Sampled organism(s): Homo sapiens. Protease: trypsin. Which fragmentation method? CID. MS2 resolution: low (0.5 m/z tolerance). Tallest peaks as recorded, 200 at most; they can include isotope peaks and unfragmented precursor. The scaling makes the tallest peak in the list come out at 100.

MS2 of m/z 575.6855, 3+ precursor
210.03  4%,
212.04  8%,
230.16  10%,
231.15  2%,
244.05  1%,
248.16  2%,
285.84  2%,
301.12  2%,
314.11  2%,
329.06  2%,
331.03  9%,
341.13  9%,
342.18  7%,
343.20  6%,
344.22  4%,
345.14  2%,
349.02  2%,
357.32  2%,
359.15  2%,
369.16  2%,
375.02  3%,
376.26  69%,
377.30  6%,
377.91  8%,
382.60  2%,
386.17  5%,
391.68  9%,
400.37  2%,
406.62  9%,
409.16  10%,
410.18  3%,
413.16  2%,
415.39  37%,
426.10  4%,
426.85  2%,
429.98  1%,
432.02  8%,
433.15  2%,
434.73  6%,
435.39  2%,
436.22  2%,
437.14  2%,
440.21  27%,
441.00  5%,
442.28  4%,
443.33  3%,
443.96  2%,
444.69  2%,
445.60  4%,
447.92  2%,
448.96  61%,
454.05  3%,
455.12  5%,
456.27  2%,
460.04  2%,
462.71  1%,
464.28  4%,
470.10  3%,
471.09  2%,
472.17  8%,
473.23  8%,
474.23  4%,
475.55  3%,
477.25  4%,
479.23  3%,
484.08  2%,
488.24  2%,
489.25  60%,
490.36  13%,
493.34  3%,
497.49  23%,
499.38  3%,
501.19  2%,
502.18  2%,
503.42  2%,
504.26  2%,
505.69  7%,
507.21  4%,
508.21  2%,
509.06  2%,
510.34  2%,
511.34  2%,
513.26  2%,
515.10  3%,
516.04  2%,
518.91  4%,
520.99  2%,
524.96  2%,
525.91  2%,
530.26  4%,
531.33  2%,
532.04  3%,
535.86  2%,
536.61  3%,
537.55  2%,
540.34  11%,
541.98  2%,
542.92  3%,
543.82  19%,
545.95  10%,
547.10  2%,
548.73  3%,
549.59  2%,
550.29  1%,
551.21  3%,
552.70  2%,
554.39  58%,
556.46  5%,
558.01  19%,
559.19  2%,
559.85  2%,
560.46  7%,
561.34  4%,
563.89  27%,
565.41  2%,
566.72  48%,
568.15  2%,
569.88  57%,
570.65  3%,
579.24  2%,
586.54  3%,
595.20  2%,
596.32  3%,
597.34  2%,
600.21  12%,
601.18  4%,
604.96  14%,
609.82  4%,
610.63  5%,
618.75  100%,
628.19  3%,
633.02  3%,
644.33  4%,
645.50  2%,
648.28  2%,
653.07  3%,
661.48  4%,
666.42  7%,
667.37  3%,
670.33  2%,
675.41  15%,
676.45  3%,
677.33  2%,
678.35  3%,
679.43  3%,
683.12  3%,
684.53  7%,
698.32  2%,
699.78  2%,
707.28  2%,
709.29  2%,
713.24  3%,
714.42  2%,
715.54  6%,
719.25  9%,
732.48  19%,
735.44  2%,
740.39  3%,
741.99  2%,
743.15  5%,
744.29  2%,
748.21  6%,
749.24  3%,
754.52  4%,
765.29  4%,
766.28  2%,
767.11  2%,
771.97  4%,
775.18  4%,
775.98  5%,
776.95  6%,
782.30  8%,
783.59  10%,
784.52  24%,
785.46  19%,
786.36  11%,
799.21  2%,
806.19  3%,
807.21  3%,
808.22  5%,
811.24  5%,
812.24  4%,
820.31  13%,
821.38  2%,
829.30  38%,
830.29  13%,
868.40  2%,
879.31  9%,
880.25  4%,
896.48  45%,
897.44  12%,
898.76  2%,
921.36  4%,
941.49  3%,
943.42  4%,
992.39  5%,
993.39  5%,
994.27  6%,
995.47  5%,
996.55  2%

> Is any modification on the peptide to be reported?
Yes, the following: a TMT 6/10/11-plex tag on the N-terminus and a TMT 6/10/11-plex tag on K11.

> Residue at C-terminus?
Lysine, written K.

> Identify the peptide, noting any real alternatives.
(tmt)-RPISVNPNEIK(tmt)
Confidence: 99%

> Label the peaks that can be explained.
376.26 is y1, 377.30 is y1 isotope, 386.17 is b1, 391.68 is b5(2+), 415.39 is y5(2+), 448.96 is b6(2+), 489.25 is y2, 490.36 is y2 isotope, 497.49 is b7(2+), 554.39 is b8(2+), 569.88 is prec-H2O(3+), 596.32 is b3, 618.75 is b9(2+), 675.41 is b10(2+), 732.48 is y4, 782.30 is b5, 829.30 is y5, 830.29 is y5 isotope, 896.48 is b6, 897.44 is b6 isotope

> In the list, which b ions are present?
b1, b3, b5, b6, b7, b8, b9 and b10.

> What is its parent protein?
Protein TANC2 (TANC2, Q9HCD6), residues 1753 to 1763.

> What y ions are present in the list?
y1, y2, y4 and y5.